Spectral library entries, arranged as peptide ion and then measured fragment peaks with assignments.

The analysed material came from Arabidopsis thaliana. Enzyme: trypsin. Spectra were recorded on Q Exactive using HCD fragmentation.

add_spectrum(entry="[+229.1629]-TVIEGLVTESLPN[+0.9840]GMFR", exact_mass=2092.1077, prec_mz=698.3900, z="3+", peaks=[(110.073,79),(120.083,215,"Imm-F"),(136.078,158),(143.121,86),(146.066,75),(174.062,72),(175.123,102,"y1"),(186.128,78),(201.127,78),(215.143,76),(226.087,80),(226.704,163),(226.736,166),(230.174,648,"whole tag"),(231.102,74),(243.138,114),(244.097,82),(248.185,255),(300.125,96),(343.262,135),(365.233,83),(376.282,734),(430.295,99,"b2"),(447.320,999),(489.366,74),(490.327,79),(510.256,289,"y4"),(512.259,91),(532.372,60),(543.381,90,"b3"),(546.392,188),(619.378,87),(625.290,137,"y5"),(626.284,63,"y5+i"),(629.432,159),(642.392,74),(657.416,105),(660.440,227),(672.419,146,"b4"),(700.447,102),(720.321,101),(722.336,347,"y6"),(729.446,483,"b5"),(772.454,97),(789.476,99),(814.539,83,"a6"),(821.370,213),(837.486,63),(842.532,353,"b6"),(934.462,107),(935.460,115),(941.603,104,"b7"),(942.605,129),(1021.497,88),(1056.601,76),(1060.497,85),(1061.518,79),(1078.510,445),(1079.516,542),(1164.613,100),(1191.608,148),(1192.604,290),(1240.722,72,"b10-H2O"),(1241.708,132)])
Confidence in the match: confident

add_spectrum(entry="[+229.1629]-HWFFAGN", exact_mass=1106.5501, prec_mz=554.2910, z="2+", peaks=[(110.073,60,"Imm-H"),(120.082,999,"Imm-F"),(133.063,366,"y1"),(136.078,246),(145.064,15),(153.068,15),(159.094,338,"Imm-W"),(173.058,263,"y2-NH3"),(173.077,14),(173.152,26),(175.122,16),(175.159,30),(190.085,174,"y2"),(191.121,65,"internal FA-CO"),(219.116,59,"internal FA"),(226.711,61),(230.173,246,"whole tag"),(248.184,51),(261.120,30,"y3"),(263.164,44),(267.153,49,"internal FF-CO"),(276.137,20,"internal FAG"),(277.162,243),(295.148,24,"internal FF"),(306.164,32),(327.695,34),(328.190,16),(336.699,393),(339.239,89,"a1"),(343.258,21),(350.697,150),(366.236,23),(367.234,685,"b1"),(370.200,34),(376.279,30),(384.261,16),(410.235,27),(424.243,22),(458.288,69),(509.328,38),(525.320,103,"a2"),(543.335,14),(552.317,24),(559.332,16),(571.327,69),(575.344,14),(587.331,61),(672.393,110,"a3"),(674.363,31),(699.395,19),(700.387,400,"b3"),(747.415,21),(757.408,15),(775.415,55),(788.412,22),(804.439,17),(814.420,35),(819.462,64,"a4"),(832.439,159),(847.459,86,"b4"),(890.499,16,"a5"),(918.495,23,"b5"),(967.509,82),(995.506,23)])
Confidence in the match: confident

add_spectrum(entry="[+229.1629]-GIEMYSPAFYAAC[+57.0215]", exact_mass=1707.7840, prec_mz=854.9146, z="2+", peaks=[(110.072,269),(115.088,93),(120.081,768,"Imm-F"),(133.044,206,"Imm-C(cam)"),(136.076,730,"Imm-Y"),(141.104,106),(159.093,156),(169.098,207),(175.120,159),(179.031,126),(179.049,744,"y1"),(210.513,82),(221.272,87),(226.720,999),(230.171,644,"whole tag"),(235.111,118),(248.183,377),(250.087,234,"y2"),(316.167,149,"internal PAF"),(376.279,200),(400.282,126,"b2"),(447.729,115),(529.323,302,"b3"),(547.287,126),(660.364,293,"b4"),(662.356,149),(689.401,95),(701.910,91),(751.434,132),(774.401,132),(823.431,192,"b5"),(824.430,276),(856.516,187),(857.467,140),(882.468,99,"a6"),(893.453,215),(910.466,247,"b6"),(911.466,352),(1011.588,116),(1051.574,118),(1078.567,198,"b8"),(1080.562,341),(1199.606,94),(1227.642,108),(1489.567,102)])
Confidence in the match: confident